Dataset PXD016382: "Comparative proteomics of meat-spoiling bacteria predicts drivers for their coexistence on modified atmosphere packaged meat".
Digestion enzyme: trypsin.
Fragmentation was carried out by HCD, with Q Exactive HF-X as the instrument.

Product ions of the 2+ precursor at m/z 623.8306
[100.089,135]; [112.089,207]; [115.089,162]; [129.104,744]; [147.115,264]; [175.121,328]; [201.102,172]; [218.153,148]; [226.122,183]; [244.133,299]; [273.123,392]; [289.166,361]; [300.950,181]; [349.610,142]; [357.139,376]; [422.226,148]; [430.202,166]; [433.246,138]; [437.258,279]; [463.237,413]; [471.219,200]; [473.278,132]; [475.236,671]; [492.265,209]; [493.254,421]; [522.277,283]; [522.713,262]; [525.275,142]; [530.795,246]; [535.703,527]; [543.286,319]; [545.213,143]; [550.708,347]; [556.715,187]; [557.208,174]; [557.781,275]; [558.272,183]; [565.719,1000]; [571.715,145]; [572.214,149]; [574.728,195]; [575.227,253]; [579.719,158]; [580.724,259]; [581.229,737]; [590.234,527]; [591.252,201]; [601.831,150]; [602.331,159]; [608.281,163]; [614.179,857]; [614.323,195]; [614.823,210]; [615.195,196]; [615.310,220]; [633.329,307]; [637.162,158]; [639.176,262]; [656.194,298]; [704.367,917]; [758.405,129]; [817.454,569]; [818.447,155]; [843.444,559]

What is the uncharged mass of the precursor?
M = (m/z − 1.00728) × 2 = 1245.647 Da.

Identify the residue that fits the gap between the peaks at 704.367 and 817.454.
Subtraction gives 113.087, which matches the residue mass of leucine or isoleucine (L/I) (113.084).

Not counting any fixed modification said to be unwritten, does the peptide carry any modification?
Negative.

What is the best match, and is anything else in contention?
ADDKIAAESQAK
Confidence: fairly high
Next best: none in contention

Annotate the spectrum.
* 129.104 = y1-H2O
* 147.115 = y1
* 218.153 = y2
* 430.202 = b4
* 433.246 = y4
* 473.278 = y9++
* 522.277 = y10-NH3++
* 525.275 = b5-H2O
* 530.795 = y10++
* 543.286 = b5
* 614.323 = b6
* 614.823 = precursor-H2O++
* 615.310 = precursor-NH3++
* 633.329 = y6
* 704.367 = y7
* 817.454 = y8

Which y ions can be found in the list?
y1, y2, y4, y6, y7, y8, y9 and y10.

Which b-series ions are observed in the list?
b4, b5 and b6.

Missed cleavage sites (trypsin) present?
n = 1; after K4.